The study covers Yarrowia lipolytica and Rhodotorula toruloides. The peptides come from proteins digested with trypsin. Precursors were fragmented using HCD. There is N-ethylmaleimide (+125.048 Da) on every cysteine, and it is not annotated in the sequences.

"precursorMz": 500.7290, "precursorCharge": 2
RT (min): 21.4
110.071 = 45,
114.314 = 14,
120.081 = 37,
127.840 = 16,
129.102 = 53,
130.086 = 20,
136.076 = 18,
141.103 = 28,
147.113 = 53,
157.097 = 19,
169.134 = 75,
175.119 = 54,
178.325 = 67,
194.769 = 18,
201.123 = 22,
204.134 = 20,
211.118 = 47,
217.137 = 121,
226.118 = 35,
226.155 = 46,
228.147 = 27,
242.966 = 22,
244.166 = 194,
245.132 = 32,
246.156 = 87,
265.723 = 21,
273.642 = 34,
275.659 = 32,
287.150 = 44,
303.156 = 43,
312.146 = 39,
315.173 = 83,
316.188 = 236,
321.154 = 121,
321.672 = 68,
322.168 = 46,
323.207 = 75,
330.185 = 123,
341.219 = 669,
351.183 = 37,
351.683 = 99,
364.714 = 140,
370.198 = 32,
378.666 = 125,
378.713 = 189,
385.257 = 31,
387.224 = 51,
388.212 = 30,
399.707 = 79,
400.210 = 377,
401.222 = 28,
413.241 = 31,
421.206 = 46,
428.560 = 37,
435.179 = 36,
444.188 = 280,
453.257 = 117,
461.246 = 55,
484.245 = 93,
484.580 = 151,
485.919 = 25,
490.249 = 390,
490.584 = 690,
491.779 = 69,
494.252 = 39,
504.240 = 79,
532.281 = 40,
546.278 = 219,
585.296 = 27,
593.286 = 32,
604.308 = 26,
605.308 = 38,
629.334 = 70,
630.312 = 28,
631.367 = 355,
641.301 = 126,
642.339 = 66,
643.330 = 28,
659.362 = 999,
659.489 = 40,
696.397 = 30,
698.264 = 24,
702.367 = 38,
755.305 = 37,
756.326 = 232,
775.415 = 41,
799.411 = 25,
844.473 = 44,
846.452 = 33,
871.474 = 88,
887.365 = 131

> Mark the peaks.
y1 = 175.119, y2 = 246.156, y4 = 504.240, y5 = 641.301, y5^2 = 321.154, y6 = 756.326, y6^2 = 378.666, y7 = 887.365, y7^2 = 444.188, b2 = 245.132, b6 = 755.305, y2-H2O = 228.147, y5-H2O^2 = 312.146, y7-H2O^2 = 435.179, a2 = 217.137, H immonium = 110.071

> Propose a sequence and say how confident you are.
IMDHEEAR (confident)

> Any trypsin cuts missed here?
No site was missed.

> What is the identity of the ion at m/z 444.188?
The identity of the m/z 444.188 peak is y7^2: the last 7 residues (MDHEEAR), charge 2+.